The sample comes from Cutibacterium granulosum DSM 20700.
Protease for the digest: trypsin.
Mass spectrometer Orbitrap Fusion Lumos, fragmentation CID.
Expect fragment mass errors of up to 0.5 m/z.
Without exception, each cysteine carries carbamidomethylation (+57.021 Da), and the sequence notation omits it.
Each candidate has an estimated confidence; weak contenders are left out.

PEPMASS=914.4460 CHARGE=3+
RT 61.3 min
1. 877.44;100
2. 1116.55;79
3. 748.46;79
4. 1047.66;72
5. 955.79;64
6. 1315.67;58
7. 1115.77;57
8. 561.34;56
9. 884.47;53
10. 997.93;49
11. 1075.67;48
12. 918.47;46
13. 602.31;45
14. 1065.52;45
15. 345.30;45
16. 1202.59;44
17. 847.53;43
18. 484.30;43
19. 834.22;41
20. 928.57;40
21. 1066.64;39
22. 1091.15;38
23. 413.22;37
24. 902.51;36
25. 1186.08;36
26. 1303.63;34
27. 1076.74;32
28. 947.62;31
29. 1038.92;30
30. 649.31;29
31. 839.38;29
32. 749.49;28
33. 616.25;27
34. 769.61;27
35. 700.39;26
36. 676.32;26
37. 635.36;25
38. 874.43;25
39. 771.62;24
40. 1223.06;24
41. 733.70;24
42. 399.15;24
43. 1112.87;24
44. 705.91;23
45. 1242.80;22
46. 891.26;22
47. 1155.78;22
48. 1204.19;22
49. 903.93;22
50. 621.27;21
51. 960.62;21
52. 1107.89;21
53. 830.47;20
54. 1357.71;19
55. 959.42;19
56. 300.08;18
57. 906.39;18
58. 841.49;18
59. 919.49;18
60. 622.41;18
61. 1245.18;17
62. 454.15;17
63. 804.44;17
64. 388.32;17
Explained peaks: y3 = 345.30; y5 = 561.34; y6 = 676.32; y7 = 804.44; y8 = 918.47; y9 = 1065.52; y10 = 1202.59; y11 = 1303.63; y12 2+ = 733.70; y13 2+ = 769.61; y14 2+ = 834.22; y15 2+ = 891.26; y17 2+ = 997.93; y19 2+ = 1115.77; y21 2+ = 1223.06; b4 = 413.22; b6 = 649.31; b7 = 748.46; b8 = 847.53; b9 = 960.62; b10 = 1075.67; b19 2+ = 1091.15; b7 isotope = 749.49; y8 isotope = 919.49; b10 isotope = 1076.74
Candidates, best first:
1) IPSDVHVVLDEAYTHFNQDTDAVR 99%
Modified residues: none
Precursor error: +2.5 ppm
Intensity explained: 42%
Bond coverage: 18 of 23
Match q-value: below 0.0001
Neutral mass: 2740.316 Da